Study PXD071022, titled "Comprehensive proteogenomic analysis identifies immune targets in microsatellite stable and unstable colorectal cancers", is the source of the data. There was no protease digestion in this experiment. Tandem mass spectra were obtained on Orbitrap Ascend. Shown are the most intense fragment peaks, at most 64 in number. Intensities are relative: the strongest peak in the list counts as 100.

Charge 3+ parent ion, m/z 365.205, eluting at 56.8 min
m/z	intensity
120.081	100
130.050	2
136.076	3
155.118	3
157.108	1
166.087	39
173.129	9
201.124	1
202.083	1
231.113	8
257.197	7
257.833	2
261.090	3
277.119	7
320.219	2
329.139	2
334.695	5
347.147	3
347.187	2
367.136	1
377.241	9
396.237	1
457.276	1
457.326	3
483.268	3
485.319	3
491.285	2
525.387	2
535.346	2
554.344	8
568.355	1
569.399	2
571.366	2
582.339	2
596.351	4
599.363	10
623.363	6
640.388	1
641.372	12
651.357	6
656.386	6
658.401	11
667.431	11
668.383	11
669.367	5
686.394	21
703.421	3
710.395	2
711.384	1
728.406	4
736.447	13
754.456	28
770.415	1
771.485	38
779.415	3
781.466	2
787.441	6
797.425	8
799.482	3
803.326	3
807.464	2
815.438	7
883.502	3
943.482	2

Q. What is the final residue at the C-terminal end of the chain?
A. Phenylalanine, written F.

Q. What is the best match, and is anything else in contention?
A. RKSLNSIEF
Confidence: 0.99
Other contenders: none found

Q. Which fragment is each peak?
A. imm. F (120.081); y(1) (166.087); int(SL-CO) (173.129); int(SL) (201.124); int(NS) (202.083); y(2)-H2O (277.119); b(6)-H2O^2 (334.695); a(4) (457.326); b(4) (485.319); a(5) (571.366); b(5)-NH3 (582.339); b(5) (599.363); a(6) (658.401); b(6)-H2O (668.383); b(6)-NH3 (669.367); b(6) (686.394); a(7) (771.485); b(7)-H2O (781.466); b(7) (799.482)

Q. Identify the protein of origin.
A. DNA-dependent protein kinase catalytic subunit (PRKDC, P78527), residues 70 to 78.